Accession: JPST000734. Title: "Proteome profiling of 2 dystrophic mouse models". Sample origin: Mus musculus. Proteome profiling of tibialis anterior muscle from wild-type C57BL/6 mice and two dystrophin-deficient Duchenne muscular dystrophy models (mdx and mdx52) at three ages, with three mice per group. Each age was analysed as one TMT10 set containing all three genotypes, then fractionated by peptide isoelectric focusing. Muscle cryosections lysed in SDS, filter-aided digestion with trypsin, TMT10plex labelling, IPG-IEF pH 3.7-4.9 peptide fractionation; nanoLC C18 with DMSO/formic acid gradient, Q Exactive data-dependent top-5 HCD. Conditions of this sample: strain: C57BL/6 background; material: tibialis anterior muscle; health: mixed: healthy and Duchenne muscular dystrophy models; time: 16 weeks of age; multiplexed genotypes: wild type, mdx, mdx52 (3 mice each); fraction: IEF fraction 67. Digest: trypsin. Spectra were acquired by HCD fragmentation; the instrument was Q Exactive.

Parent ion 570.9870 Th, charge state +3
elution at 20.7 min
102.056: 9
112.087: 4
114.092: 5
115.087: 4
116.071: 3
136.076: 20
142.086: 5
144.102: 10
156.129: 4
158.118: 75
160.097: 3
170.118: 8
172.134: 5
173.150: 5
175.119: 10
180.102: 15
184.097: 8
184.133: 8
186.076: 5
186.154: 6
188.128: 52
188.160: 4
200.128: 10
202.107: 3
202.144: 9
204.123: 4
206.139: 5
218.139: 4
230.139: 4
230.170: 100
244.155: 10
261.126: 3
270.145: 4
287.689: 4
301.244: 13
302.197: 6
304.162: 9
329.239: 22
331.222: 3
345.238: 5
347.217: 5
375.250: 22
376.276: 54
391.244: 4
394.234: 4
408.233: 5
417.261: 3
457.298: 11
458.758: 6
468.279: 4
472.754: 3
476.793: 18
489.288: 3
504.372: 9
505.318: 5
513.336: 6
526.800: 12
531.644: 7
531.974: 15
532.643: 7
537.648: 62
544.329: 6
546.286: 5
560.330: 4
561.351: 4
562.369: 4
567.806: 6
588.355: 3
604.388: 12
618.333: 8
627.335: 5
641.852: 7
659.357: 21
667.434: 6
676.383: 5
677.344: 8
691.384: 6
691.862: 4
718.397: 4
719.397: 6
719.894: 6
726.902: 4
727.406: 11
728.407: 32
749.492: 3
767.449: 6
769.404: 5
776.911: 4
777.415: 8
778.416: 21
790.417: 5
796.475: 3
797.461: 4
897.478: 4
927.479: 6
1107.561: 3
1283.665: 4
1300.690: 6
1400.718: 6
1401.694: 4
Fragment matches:
  102.056 E immonium
  112.087 R-NH3 immonium
  136.076 Y immonium
  230.170 intact tag
  301.244 a(1)
  329.239 b(1)
  376.276 y(1)
  408.233 b(5)++
  457.298 b(2)
  472.754 b(6)++
  526.800 y(5)++
  544.329 b(3)
  604.388 y(2)
  659.357 b(4)
  691.862 y(8)++
  767.449 y(3)
  927.479 b(6)-NH3
  1107.561 b(7)
Best match: (tmt)-VQSDREYK(succ)K(tmt)
Reliability: highly likely, 90%
Alternative assignments: none close
Modified residues: a TMT 6/10/11-plex tag on the N-terminus, succinylation on K8 and a TMT 6/10/11-plex tag on K9
Molecular formula: C69[13C]8H125N17[15N]2O24
Precursor error: +2.2 ppm
Matched intensity: 30%
Backbone bonds with an ion: 8 of 8
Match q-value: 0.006
Protein match: Nebulin (Neb, A0A571BF58)
Species: Mus musculus
Observed mass: 1709.939 Da